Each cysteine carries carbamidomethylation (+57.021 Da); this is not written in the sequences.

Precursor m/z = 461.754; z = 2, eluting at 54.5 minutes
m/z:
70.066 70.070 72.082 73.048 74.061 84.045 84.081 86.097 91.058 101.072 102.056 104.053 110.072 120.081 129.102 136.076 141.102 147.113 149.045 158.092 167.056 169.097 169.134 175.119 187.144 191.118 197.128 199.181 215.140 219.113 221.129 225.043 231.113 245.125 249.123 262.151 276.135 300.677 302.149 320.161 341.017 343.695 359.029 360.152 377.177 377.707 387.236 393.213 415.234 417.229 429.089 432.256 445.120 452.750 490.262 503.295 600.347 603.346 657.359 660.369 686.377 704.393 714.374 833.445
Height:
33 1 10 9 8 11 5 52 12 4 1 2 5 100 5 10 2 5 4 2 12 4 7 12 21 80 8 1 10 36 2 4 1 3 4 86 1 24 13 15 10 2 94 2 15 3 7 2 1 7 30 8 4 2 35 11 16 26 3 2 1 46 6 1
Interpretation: AFTLIDSR
Probability: 99%
Elemental formula: C41H67N11O13 | Calculated monoisotopic mass: 921.4920 Da | Bonds covered: 6 of 7 | Source protein: Probable GTP-binding protein EngB (engB, A1B0E6) | Protein positions: 130-137 | Protein's organism: Paracoccus denitrificans | Stretches of unproven order: A1-F2
Labelled peaks:
imm F: 120.08
y2: 262.15
a2: 191.12
imm L/I: 86.10
y6: 704.39
b2: 219.11
y4: 490.26
y5: 603.35
int. TL-CO: 187.14
y3: 377.18
b3: 320.16
b3-H2O: 302.15
y1: 175.12
int. TL: 215.14
imm T: 74.06
int. TL-H2O: 197.13
y7-H2O^2: 417.23
int. FT: 249.12
y2-NH3: 245.13
y6-H2O^2: 343.70
y3-NH3: 360.15
y1-NH3: 158.09
precursor-H2O^2: 452.75
int. FT-CO: 221.13
int. FT-H2O: 231.11
b4-H2O: 415.23
y6-H2O: 686.38
y7-H2O: 833.45

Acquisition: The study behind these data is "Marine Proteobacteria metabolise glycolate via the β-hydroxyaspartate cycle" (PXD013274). This one is from Paracoccus denitrificans PD1222. Sample details: strain: PD1222; material: cells; time: mid-exponential phase; extract: SDS lysate, tryptic peptides (SP3). Peptides were generated by digestion with trypsin. The data come from Q Exactive.